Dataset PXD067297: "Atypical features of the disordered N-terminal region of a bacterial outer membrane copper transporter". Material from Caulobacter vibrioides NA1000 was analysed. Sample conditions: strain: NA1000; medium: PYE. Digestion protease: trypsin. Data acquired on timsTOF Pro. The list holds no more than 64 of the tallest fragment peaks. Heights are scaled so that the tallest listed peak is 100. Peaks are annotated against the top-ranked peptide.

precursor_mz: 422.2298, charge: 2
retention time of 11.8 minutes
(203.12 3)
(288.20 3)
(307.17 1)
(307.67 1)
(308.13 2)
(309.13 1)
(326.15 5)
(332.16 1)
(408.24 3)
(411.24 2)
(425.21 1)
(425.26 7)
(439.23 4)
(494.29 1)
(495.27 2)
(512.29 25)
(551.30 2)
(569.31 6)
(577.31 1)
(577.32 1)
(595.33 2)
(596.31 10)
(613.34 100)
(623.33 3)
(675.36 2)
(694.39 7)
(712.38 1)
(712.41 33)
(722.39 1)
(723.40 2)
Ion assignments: 203.12 [a2]; 288.20 [y2]; 307.17 [y5(2+)]; 308.13 [int(TSH-H2O)]; 326.15 [int(TSH)]; 332.16 [b3]; 408.24 [y3-NH3]; 425.21 [int(VTSH)]; 425.26 [y3]; 494.29 [y4-H2O]; 495.27 [y4-NH3]; 512.29 [y4]; 595.33 [y5-H2O]; 596.31 [y5-NH3]; 613.34 [y5]; 712.41 [y6]
Best match: MVTSHLR
Posterior probability: 99%
Formula: C35H62N12O10S | Calculated mass: 842.4433 Da | Precursor error: +2.1 ppm | Bond coverage: 5 of 6 | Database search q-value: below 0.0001 | From protein: RNA polymerase sigma factor RpoH (rpoH, B8H3C3) | Protein's organism: Caulobacter vibrioides | Observed mass: 842.445 Da | Order not shown by the fragments: L6-R7